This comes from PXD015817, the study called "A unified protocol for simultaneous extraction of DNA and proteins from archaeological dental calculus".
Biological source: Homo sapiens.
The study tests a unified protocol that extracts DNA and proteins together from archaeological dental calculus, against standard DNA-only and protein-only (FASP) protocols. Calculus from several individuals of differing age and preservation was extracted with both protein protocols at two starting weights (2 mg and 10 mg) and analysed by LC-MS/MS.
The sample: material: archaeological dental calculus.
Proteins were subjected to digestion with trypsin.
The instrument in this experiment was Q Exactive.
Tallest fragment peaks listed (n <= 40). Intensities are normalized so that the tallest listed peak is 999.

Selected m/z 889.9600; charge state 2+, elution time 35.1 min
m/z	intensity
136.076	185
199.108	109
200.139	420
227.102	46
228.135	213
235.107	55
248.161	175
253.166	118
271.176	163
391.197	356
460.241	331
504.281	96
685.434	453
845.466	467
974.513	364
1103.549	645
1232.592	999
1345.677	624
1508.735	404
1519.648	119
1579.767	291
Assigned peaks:
m/z 136.076: imm Y
m/z 200.139: b2
m/z 235.107: int. AY
m/z 253.166: b3-H2O
m/z 271.176: b3
m/z 685.434: y6
m/z 845.466: y7
m/z 974.513: y8
m/z 1103.549: y9
m/z 1232.592: y10
m/z 1345.677: y11
m/z 1508.735: y12
m/z 1579.767: y13
Ranked matches:
#1 AKAYLEEEC(+57.02)PATLRK (confidence 99%)
PTMs: carbamidomethylation on C9 | Chemical formula: C77H127N21O25S | Bonds covered: 8 of 14 | Source protein: Zinc-alpha-2-glycoprotein (AZGP1, P25311) | Protein positions: 178-192 | Protein's organism: Homo sapiens | Measured neutral mass: 1777.905 Da | Residues the ladder does not order: A1-K2, P10-K15